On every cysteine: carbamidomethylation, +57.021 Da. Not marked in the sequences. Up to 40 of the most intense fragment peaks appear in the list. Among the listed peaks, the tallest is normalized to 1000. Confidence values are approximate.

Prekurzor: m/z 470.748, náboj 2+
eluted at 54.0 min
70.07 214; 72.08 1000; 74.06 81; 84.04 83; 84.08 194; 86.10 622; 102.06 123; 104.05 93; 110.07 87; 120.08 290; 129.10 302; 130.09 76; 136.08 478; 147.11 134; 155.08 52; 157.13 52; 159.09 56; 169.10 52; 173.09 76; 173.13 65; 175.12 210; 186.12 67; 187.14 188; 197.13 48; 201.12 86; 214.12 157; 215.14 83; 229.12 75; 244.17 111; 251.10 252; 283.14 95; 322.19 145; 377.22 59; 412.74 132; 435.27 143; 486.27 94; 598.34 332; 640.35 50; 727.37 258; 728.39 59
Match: GGVEYLFR (0.99)
Mods: none; Chemical formula: C44H65N11O12; Calculated monoisotopic mass: 939.4814 Da; Share of listed intensity explained: 60%; Backbone bonds with an ion: 5 of 7; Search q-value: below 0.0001; Protein match: Titin (Ttn, A2ASS6); Location: 14945-14952; Taxon: Mus musculus; Observed mass: 939.481 Da; Residues whose order the peaks leave open: G1-V3
Peak annotations:
imm. V	72.08
imm. E-H2O	84.04
imm. L/I	86.10
imm. E	102.06
imm. F	120.08
imm. Y	136.08
y1	175.12
a3	186.12
internal VE-CO	201.12
b3	214.12
internal VE	229.12
y2	322.19
y3	435.27
y4	598.34
y5	727.37

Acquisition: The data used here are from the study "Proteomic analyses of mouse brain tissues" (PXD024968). Species of origin: Mus musculus. Peptides were produced with trypsin as the protease. Instrument: Q Exactive HF; fragmentation: HCD.